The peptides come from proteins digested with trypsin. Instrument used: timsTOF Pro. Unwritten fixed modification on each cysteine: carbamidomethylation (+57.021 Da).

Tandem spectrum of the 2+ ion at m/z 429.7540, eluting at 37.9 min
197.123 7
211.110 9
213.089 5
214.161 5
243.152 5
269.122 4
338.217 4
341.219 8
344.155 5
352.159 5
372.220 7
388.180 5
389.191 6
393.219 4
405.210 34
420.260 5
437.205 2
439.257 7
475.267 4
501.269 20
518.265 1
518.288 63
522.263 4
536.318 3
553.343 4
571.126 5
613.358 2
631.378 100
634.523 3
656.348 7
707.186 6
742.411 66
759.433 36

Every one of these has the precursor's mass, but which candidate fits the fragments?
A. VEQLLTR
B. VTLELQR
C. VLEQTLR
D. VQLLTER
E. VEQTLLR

The answer is D, VQLLTER. Matched fragment ions of the b and y series: 1 for A, 1 for B, 1 for C, 5 for D and 1 for E.

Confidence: 98%
Ions assigned:
405.210	y3
518.288	y4
631.378	y5
759.433	y6
341.219	b3
388.180	y3-NH3
501.269	y4-NH3
613.358	y5-H2O
742.411	y6-NH3
211.110	b2-NH3